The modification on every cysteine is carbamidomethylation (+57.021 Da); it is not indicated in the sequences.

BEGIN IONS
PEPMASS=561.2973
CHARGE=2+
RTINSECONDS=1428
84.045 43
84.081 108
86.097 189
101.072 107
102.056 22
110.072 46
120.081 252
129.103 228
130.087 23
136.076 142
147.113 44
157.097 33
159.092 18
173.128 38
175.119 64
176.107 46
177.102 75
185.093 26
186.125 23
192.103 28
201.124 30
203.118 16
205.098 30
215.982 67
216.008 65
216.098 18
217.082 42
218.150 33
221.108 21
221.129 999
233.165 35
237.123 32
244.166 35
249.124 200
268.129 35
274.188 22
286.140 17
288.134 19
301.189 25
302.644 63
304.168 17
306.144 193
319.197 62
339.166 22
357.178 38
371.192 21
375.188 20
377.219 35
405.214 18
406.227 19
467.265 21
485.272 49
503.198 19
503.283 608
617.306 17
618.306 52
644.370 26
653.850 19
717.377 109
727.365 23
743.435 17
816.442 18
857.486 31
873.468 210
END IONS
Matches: {"TFGVVDPSTAK": "very strong"}
Modifications: none | Chemical formula: C50H80N12O17 | Monoisotopic mass: 1120.5764 Da | Mass error: +3.2 ppm | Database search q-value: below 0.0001 | Source protein: Aldehyde dehydrogenase mitochondrial (EmuJ_000389100, A0A068Y3K4) | Taxon: Echinococcus multilocularis | Measured neutral mass: 1120.580 Da | Residues whose order the peaks leave open: T1-F2
Annotated peaks:
- 84.08: imm(K-NH3)
- 120.08: imm(F)
- 129.10: y1-H2O
- 130.09: y1-NH3
- 147.11: y1
- 157.10: int(GV)
- 177.10: int(FG-CO)
- 185.09: int(PS)
- 201.12: y2-NH3
- 205.10: int(FG)
- 218.15: y2
- 221.13: a2
- 249.12: b2
- 268.13: int(PST-H2O)
- 286.14: int(PST)
- 288.13: b3-H2O
- 301.19: y3-H2O
- 306.14: b3
- 319.20: y3
- 357.18: int(PSTA)
- 371.19: int(GVVD)
- 377.22: a4
- 405.21: b4
- 406.23: y4
- 485.27: y5-H2O
- 503.28: y5
- 618.31: y6
- 717.38: y7
- 816.44: y8
- 873.47: y9

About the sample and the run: The sample was obtained from Echinococcus multilocularis. The sample: material: metacestode vesicle tissue; method: nanoLC C18, Q Exactive, data-dependent label-free. Enzyme used for proteolysis: trypsin. The method of fragmentation was HCD.